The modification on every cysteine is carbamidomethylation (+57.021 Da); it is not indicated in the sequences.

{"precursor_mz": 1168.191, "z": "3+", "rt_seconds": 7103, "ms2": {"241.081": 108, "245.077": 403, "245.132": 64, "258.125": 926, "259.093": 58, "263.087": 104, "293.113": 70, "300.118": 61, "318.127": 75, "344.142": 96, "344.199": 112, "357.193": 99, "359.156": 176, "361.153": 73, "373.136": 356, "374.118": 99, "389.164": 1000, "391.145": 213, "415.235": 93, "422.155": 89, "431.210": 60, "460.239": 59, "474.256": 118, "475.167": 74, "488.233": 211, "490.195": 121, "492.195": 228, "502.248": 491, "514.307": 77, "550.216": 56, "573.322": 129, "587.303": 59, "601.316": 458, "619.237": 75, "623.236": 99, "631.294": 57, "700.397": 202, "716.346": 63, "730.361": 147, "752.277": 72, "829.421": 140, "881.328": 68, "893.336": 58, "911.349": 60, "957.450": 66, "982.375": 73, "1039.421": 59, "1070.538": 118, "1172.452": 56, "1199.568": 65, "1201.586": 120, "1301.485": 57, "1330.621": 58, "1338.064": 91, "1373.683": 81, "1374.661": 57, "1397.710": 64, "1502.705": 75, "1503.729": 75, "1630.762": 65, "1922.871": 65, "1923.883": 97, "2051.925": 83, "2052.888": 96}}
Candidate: AWMIVVEPSDASEIEKLMTAEQYEEMTQED (0.99)
Mods: none | Bond coverage: 15 of 29 | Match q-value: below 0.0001 | Observed mass: 3501.551 Da | Residues whose order the peaks leave open: A1-W2, P8-A11, S12-A20, Q22-Y23, E29-D30
Assigned peaks: 241.081 int EE-H2O, 245.077 y2-H2O, 245.132 int MI, 258.125 b2, 259.093 int EE, 263.087 y2, 293.113 int YE, 300.118 int PSD, 318.127 int WM, 344.199 int MIV, 359.156 int TQE, 361.153 int MTQ, 373.136 y3-H2O, 374.118 y3-NH3, 389.164 b3, 391.145 y3, 422.155 int YEE, 431.210 int WMI, 474.256 a4, 475.167 y4-NH3, 490.195 int EMTQ, 492.195 y4, 502.248 b4, 550.216 int EQYE, 573.322 a5, 601.316 b5, 623.236 y5, 700.397 b6, 752.277 y6, 829.421 b7, 881.328 y7, 1172.452 y9, 1199.568 b11, 1301.485 y10

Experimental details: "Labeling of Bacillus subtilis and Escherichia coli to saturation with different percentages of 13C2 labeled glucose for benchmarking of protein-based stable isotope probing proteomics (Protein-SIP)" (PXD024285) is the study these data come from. Species in the dataset: Escherichia coli and Bacillus subtilis subsp. subtilis 6051-HGW. Experimental condition: strain: ATCC 6051; material: cells; medium: Bacillus minimal medium with glucose; treatment: glucose-2-13C labeling; dose: 0% 13C2 glucose (natural abundance). Proteolytic enzyme: trypsin. Peptides were fragmented with HCD and the spectra were recorded on Q Exactive Plus.